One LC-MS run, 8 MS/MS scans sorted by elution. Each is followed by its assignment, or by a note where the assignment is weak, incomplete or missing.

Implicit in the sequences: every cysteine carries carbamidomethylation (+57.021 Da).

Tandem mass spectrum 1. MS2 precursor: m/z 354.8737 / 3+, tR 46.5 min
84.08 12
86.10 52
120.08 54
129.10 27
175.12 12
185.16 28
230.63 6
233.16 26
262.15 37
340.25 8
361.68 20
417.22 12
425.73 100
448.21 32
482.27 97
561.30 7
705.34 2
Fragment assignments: immonium K-NH3 (84.08); immonium L/I (86.10); immonium F (120.08); y1 (175.12); a2 (185.16); y3++ (230.63); y5++ (361.68); y6-NH3++ (417.22); y6++ (425.73); y7++ (482.27)
Ranked matches:
1) VLKFDRER (prob. 0.90)
Cleavages seen: 5 of 7 | Source protein: 30S ribosomal protein S1 (rpsA, Q88M03) | Location: 263-270 | Measured neutral mass: 1061.599 Da

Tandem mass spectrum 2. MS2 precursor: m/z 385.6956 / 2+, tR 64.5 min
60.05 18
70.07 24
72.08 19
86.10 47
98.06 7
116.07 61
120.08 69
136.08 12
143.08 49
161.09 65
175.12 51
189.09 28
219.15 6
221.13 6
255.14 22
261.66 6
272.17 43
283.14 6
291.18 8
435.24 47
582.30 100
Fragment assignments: no assignments
Ranked matches: unknown
Measured neutral mass: 769.377 Da

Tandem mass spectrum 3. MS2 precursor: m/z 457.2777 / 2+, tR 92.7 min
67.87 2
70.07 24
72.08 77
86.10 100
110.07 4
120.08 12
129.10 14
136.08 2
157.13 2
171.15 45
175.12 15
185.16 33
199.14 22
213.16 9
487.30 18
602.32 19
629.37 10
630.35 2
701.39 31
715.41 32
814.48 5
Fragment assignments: immonium V (72.08); immonium L/I (86.10); a2 (171.15); y1 (175.12); internal-VI-CO (185.16); b2 (199.14); internal-VI (213.16); y5 (487.30); y6 (602.32); y7 (715.41); y8 (814.48)
Ranked matches:
1) VVIDAGLAR (prob. 0.95)
Cleavages seen: 5 of 8 | Source protein: ATP-dependent helicase HrpB (hrpB, Q88DQ1) | Location: 292-300 | Measured neutral mass: 912.541 Da

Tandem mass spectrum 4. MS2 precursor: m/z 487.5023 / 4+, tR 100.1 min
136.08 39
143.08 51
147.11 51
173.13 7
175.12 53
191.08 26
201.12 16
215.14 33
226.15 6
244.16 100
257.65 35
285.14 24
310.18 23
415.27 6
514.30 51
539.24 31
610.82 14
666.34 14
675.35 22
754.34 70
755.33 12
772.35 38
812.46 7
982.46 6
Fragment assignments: no assignments
Ranked matches: unassigned
Measured neutral mass: 1945.980 Da

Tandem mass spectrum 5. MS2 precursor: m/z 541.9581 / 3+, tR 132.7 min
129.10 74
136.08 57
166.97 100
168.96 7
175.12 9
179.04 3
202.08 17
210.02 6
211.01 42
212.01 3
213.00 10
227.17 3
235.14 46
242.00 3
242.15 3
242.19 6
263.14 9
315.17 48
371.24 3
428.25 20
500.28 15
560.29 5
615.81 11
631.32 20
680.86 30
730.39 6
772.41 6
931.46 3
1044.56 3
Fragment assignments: no assignments
Ranked matches: unidentified
Measured neutral mass: 1622.852 Da

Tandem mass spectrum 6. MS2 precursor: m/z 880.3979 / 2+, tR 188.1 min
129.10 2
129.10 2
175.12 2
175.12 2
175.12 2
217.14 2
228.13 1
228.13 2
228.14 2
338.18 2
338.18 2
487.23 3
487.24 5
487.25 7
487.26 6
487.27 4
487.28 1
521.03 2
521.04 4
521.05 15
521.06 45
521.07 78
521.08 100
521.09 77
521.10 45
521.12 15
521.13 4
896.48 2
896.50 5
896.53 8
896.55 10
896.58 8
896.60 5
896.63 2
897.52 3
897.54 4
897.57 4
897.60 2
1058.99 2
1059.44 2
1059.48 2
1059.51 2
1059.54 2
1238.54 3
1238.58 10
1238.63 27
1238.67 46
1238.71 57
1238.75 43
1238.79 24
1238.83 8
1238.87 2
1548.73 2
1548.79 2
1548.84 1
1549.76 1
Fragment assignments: no assignments
Ranked matches: unknown
Measured neutral mass: 1758.781 Da

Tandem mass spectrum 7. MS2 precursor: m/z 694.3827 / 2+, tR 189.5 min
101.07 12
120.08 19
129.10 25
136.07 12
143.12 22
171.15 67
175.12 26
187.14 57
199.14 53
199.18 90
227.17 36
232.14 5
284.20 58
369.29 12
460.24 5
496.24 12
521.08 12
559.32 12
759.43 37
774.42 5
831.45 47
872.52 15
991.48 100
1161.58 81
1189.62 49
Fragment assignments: immonium Q (101.07); y1 (175.12); a2 (199.18); b2 (227.17); y2 (232.14); b3 (284.20); y9++ (496.24); y8 (831.45); y9 (991.48); y11 (1161.58)
Ranked matches:
1) LIGICGGLQMLGR (prob. 0.95)
Cleavages seen: 6 of 12 | Source protein: Cobyric acid synthase (cobQ, Q88M97) | Location: 325-337 | Measured neutral mass: 1386.751 Da

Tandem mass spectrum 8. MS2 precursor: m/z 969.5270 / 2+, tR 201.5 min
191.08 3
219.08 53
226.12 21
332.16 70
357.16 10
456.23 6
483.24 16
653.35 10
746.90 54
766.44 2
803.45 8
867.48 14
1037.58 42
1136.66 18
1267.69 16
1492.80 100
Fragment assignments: no assignments
Ranked matches: no reliable match
Measured neutral mass: 1937.039 Da

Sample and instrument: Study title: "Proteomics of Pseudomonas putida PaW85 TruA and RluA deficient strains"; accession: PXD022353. Species: Pseudomonas putida KT2440. The sample: strain: PaW85 (KT2440 isogenic); material: whole cells; genotype: rluA deletion; medium: M9 glucose + casamino acids; time: mid-log phase. Cleaved with trypsin. Tandem mass spectra were obtained on LTQ Orbitrap XL.